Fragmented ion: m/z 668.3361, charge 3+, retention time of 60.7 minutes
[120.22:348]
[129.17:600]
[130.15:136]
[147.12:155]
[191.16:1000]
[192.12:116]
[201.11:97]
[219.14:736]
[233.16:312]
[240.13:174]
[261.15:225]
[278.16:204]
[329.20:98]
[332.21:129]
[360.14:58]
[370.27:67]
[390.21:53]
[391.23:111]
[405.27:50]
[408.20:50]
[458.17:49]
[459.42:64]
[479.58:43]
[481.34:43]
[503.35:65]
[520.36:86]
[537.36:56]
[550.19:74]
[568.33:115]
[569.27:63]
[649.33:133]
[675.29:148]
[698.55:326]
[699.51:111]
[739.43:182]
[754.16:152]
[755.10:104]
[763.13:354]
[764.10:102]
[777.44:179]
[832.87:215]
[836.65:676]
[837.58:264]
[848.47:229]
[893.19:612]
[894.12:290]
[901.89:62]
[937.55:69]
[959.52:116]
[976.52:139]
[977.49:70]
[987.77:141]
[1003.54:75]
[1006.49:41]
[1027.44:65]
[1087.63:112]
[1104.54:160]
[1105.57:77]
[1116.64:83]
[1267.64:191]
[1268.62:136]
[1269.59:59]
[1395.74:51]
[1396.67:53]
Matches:
#1 AFLFEKYQQAQEEIMK, confident, 99%
Modified residues: none
Calculated mass: 2001.9870 Da
Precursor mass error: -0.3 ppm
Explained intensity: 65%
Cleavages seen: 14 of 15
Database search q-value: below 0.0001
From protein: Ankycorbin (Rai14, Q9EP71)
Position in protein: 595-610
Measured neutral mass: 2001.986 Da
Assignments: 120.22 -> Imm-F, 129.17 -> y1-H2O, 147.12 -> y1, 191.16 -> a2, 201.11 -> b2-H2O, 219.14 -> b2, 240.13 -> b4++, 278.16 -> y2, 332.21 -> b3, 391.23 -> y3, 520.36 -> y4, 649.33 -> y5, 698.55 -> y11++, 763.13 -> y12++, 777.44 -> y6, 836.65 -> y13++, 848.47 -> y7, 893.19 -> y14++, 959.52 -> y8-NH3, 976.52 -> y8, 977.49 -> y8 isotope, 1027.44 -> b8, 1104.54 -> y9, 1105.57 -> y9 isotope, 1267.64 -> y10, 1268.62 -> y10 isotope, 1395.74 -> y11, 1396.67 -> y11 isotope

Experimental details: Sample organism: Mus musculus. Sample details: strain: TX1072 female embryonic stem cell line or derived clone; material: embryonic stem cell nuclear extract; extract: anti-FLAG immunoprecipitation, on-bead digest. Peptides were generated by digestion with trypsin. Acquired on Orbitrap Fusion with HCD. Fragment m/z values are accurate only to about 0.5.